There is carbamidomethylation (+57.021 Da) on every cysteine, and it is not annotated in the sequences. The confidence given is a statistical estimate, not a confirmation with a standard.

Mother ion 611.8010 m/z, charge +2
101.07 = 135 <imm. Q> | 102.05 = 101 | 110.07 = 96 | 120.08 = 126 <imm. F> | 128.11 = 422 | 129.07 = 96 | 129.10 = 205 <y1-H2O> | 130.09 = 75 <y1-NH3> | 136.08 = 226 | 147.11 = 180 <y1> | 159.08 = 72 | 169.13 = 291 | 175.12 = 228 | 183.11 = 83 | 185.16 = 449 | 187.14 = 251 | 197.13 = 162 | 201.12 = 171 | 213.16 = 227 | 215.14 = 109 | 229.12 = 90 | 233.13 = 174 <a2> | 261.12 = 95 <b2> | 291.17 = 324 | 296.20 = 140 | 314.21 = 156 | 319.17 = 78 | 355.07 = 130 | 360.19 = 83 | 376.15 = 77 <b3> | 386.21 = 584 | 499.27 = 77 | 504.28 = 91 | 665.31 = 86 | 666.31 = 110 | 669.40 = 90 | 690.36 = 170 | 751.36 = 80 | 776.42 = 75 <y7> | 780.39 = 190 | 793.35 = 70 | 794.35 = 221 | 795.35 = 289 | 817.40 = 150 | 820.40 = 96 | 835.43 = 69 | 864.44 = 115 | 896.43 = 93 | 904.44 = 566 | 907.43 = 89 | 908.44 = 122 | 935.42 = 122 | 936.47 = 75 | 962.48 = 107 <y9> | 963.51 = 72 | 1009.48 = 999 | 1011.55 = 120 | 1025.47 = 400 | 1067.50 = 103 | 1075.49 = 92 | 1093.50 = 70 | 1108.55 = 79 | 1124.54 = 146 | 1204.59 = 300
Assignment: (+26.02)-FSDASVQSDIK
P(correct): 35%
Measured neutral mass: 1221.587 Da

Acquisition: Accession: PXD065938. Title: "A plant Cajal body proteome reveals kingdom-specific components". The sample was taken from Nicotiana benthamiana. Experimental condition: material: leaf nuclear fractions and isolated Cajal bodies; extract: fluorescence-activated sorted nuclei and particles, crosslink reversed; method: label-free, Orbitrap Exploris 480, top20 HCD; pooled peak list. Proteins were subjected to digestion with trypsin. Fragment peaks have been charge-reduced to 1+ wherever their charge could be determined.